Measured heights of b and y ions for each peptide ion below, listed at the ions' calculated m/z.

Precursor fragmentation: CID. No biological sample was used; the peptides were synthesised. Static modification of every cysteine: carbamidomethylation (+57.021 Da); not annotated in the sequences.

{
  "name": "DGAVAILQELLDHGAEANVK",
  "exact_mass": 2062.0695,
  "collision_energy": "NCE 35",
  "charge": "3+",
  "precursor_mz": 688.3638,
  "ions": [[216.134, 65, "y4 2+"], [244.093, 856, "b3"], [246.181, 39, "y2"], [316.174, 95, "y6 2+"], [343.161, 810, "b4"], [360.224, 65, "y3"], [413.214, 202, "y8 2+"], [414.198, 550, "b5"], [431.261, 178, "y4"], [470.728, 319, "y9 2+"], [527.270, 1824, "y10 2+"], [527.282, 1824, "b6"], [560.304, 305, "y5"], [583.812, 513, "y11 2+"], [631.341, 282, "y6"], [640.366, 538, "b7"], [648.333, 331, "y12 2+"], [712.362, 1284, "y13 2+"], [752.394, 259, "b15 2+"], [768.425, 1395, "b8"], [768.904, 1395, "y14 2+"], [816.915, 255, "b16 2+"], [825.421, 2976, "y8"], [825.446, 2976, "y15 2+"], [852.434, 294, "b17 2+"], [860.965, 10000, "y16 2+"], [897.468, 168, "b9"], [909.455, 117, "b18 2+"], [910.499, 4182, "y17 2+"], [940.448, 16, "y9"], [946.018, 213, "y18 2+"], [958.989, 198, "b19 2+"], [1010.552, 486, "b10"], [1053.532, 10, "y10"], [1123.636, 161, "b11"], [1166.616, 29, "y11"], [1238.663, 20, "b12"], [1295.659, 5, "y12"]]
}

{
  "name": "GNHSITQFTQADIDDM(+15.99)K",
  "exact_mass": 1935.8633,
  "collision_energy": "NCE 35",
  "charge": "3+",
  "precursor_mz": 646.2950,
  "ions": [[255.127, 36, "b5 2+"], [294.148, 1064, "y2"], [305.651, 60, "b6 2+"], [309.131, 166, "b3"], [319.147, 141, "y5 2+"], [369.680, 1317, "b7 2+"], [396.163, 157, "b4"], [409.175, 1582, "y3"], [412.179, 520, "y7 2+"], [443.214, 1201, "b8 2+"], [476.208, 1991, "y8 2+"], [493.738, 3240, "b9 2+"], [509.247, 988, "b5"], [524.202, 5615, "y4"], [526.732, 3723, "y9 2+"], [557.767, 8550, "b10 2+"], [593.286, 9717, "b11 2+"], [600.266, 2032, "y10 2+"], [610.294, 935, "b6"], [637.286, 10000, "y5"], [650.799, 299, "b12 2+"], [664.295, 460, "y11 2+"], [707.341, 4158, "b13 2+"], [714.819, 871, "y12 2+"], [738.353, 2231, "b7"], [752.313, 9536, "y6"], [764.855, 3105, "b14 2+"], [771.361, 150, "y13 2+"], [822.368, 1533, "b15 2+"], [823.350, 9590, "y7"], [883.407, 63, "y15 2+"], [885.421, 2629, "b8"], [895.886, 1315, "b16 2+"], [951.409, 4250, "y8"], [986.469, 1761, "b9"], [1052.456, 1460, "y9"], [1114.528, 900, "b10"], [1185.565, 42, "b11"], [1199.525, 375, "y10"], [1300.592, 11, "b12"], [1327.583, 14, "y11"], [1643.730, 11, "b15"]]
}

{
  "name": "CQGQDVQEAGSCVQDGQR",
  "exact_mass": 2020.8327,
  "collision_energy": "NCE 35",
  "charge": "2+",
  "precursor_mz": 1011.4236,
  "ions": [[289.096, 255, "b2"], [303.178, 82, "y2"], [346.118, 293, "b3"], [360.199, 5669, "y3"], [474.177, 859, "b4"], [475.226, 2323, "y4"], [539.241, 78, "y10 2+"], [589.203, 1455, "b5"], [603.284, 3901, "y5"], [667.791, 96, "y12 2+"], [688.272, 1718, "b6"], [702.353, 2529, "y6"], [717.326, 119, "y13 2+"], [774.839, 115, "y14 2+"], [816.331, 1766, "b7"], [838.868, 176, "y15 2+"], [862.384, 3955, "y7"], [931.408, 597, "y17 2+"], [945.373, 2676, "b8"], [949.416, 3848, "y8"], [1006.437, 718, "y9"], [1016.410, 432, "b9"], [1073.432, 890, "b10"], [1077.474, 10000, "y10"], [1160.464, 1122, "b11"], [1206.517, 7383, "y11"], [1320.494, 540, "b12"], [1334.575, 6948, "y12"], [1419.563, 1346, "b13"], [1433.644, 2438, "y13"], [1547.621, 995, "b14"], [1548.671, 2747, "y14"], [1662.648, 1454, "b15"], [1676.729, 246, "y15"], [1719.670, 112, "b16"], [1733.751, 1233, "y16"], [1847.728, 506, "b17"]]
}

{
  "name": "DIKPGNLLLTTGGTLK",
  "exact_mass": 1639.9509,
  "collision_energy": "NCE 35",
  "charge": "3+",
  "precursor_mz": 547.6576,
  "ions": [[179.110, 69, "b3 2+"], [181.126, 140, "y3 2+"], [229.118, 1111, "b2"], [238.147, 43, "y5 2+"], [256.147, 149, "b5 2+"], [260.197, 933, "y2"], [313.169, 157, "b6 2+"], [339.195, 915, "y7 2+"], [357.213, 2244, "b3"], [361.245, 1006, "y3"], [369.711, 2864, "b7 2+"], [395.737, 3635, "y8 2+"], [418.266, 3848, "y4"], [426.253, 8784, "b8 2+"], [452.279, 1423, "y9 2+"], [454.266, 944, "b4"], [475.287, 8013, "y5"], [482.795, 8691, "b9 2+"], [508.821, 743, "y10 2+"], [511.287, 1975, "b5"], [533.319, 7876, "b10 2+"], [565.843, 504, "y11 2+"], [576.335, 6221, "y6"], [583.843, 1664, "b11 2+"], [594.353, 911, "y12 2+"], [612.353, 2781, "b12 2+"], [625.330, 2115, "b6"], [640.864, 858, "b13 2+"], [642.880, 1096, "y13 2+"], [677.383, 10000, "y7"], [691.388, 3093, "b14 2+"], [706.927, 3071, "y14 2+"], [738.414, 6719, "b7"], [747.930, 2605, "b15 2+"], [763.469, 1124, "y15 2+"], [790.467, 7695, "y8"], [851.499, 5381, "b8"], [903.551, 743, "y9"], [964.583, 861, "b9"], [1016.635, 40, "y10"], [1065.630, 63, "b10"]]
}

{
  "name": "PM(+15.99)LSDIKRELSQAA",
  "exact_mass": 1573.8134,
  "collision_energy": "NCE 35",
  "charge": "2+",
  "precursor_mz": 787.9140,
  "ions": [[245.095, 552, "b2"], [289.151, 103, "y3"], [358.180, 402, "b3"], [376.183, 256, "y4"], [387.709, 126, "y7 2+"], [401.212, 199, "b7 2+"], [445.212, 464, "b4"], [479.263, 180, "b8 2+"], [489.267, 277, "y5"], [508.298, 1246, "y9 2+"], [560.238, 1627, "b5"], [600.326, 1083, "b10 2+"], [609.328, 1884, "y11 2+"], [618.309, 510, "y6"], [643.842, 618, "b11 2+"], [665.870, 876, "y12 2+"], [673.323, 946, "b6"], [707.872, 5112, "b12 2+"], [739.388, 987, "y13 2+"], [743.390, 10000, "b13 2+"], [774.410, 1687, "y7"], [801.417, 363, "b7"], [902.505, 1017, "y8"], [957.519, 334, "b8"], [1015.589, 2323, "y9"], [1086.561, 424, "b9"], [1130.616, 504, "y10"], [1199.645, 1067, "b10"], [1217.648, 1036, "y11"], [1286.677, 160, "b11"], [1330.733, 588, "y12"], [1414.736, 76, "b12"]]
}